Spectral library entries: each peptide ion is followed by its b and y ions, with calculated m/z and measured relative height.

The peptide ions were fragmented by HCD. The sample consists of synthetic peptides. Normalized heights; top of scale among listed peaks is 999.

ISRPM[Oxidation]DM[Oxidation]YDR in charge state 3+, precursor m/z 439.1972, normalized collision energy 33
175.119	999	y1
201.123	144	b2
290.146	82	y2
453.209	247	y3
480.184	107	y7^2
600.245	126	y4
601.750	641	y9^2
716.340	116	b6

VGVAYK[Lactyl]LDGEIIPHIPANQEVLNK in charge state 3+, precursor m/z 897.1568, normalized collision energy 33
147.113	99	y1
157.097	129	b2
256.166	253	b3
261.156	133	y2
327.203	113	b4
374.240	120	y3
473.308	67	y4
490.266	41	b5
506.775	33	y9^2
602.351	36	y5
680.373	185	y12^2
690.382	47	b6
730.409	31	y6
736.915	21	y13^2
803.466	31	b7
886.489	50	y16^2
887.991	34	b16^2
944.002	68	y17^2
1000.544	114	y18^2
1012.542	999	y9
1100.602	136	y19^2
1104.557	60	b10
1125.626	144	y10
1182.134	91	y20^2
1217.641	66	b11
1217.652	66	y21^2
1262.685	49	y11
1359.738	571	y12
1472.822	66	y13
1585.906	31	y14

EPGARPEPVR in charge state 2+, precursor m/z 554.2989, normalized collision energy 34
175.119	291	y1
227.103	999	b2
274.187	124	y2
284.124	13	b3
355.161	17	b4
511.262	684	b5

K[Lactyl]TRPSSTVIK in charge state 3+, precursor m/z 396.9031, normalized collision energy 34
147.113	999	y1
229.640	109	b3^2
260.197	391	y2
274.176	80	y5^2
302.171	65	b2
321.682	41	b5^2
359.265	63	y3
365.198	125	b6^2
415.722	42	b7^2
444.269	48	y8^2
458.272	383	b3
460.313	44	y4
494.793	378	y9^2
547.345	72	y5
555.325	49	b4
634.377	72	y6
642.357	175	b5
729.389	636	b6
731.430	44	y7
830.437	811	b7
929.505	238	b8

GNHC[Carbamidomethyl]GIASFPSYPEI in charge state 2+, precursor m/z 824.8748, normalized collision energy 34
261.145	72	y2
309.131	53	b3
358.197	999	y3
469.161	77	b4
521.261	79	y4
526.183	82	b5
639.267	166	b6
705.345	71	y6
710.304	191	b7
797.336	115	b8
852.414	19	y7
944.404	192	b9
1041.457	22	b10
1128.489	29	b11
1291.552	107	b12

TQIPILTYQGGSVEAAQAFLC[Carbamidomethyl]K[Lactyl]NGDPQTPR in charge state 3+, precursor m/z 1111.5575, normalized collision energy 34
175.119	306	y1
230.114	590	b2
272.172	452	y2
343.198	166	b3
373.219	90	y3
553.334	59	b5
598.331	999	y5
770.379	147	y7
884.422	180	y8
1084.538	119	y9
1138.042	245	y21^2
1487.774	55	b14

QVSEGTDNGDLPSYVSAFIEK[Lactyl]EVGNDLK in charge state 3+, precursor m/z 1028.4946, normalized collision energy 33
147.113	388	y1
228.134	254	b2
260.197	328	y2
375.224	176	y3
489.267	284	y4
546.288	604	y5
645.357	295	y6
774.399	312	y7
1103.558	207	y9
1116.480	251	b11
1216.642	999	y10

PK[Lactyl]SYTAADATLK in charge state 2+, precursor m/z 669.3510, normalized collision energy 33
147.113	999	y1
260.197	182	y2
298.176	814	b2
361.245	216	y3
385.208	332	b3
396.200	101	b7^2
432.282	264	y4
620.825	130	y11^2
689.383	118	y7
790.430	134	y8
1040.526	353	y10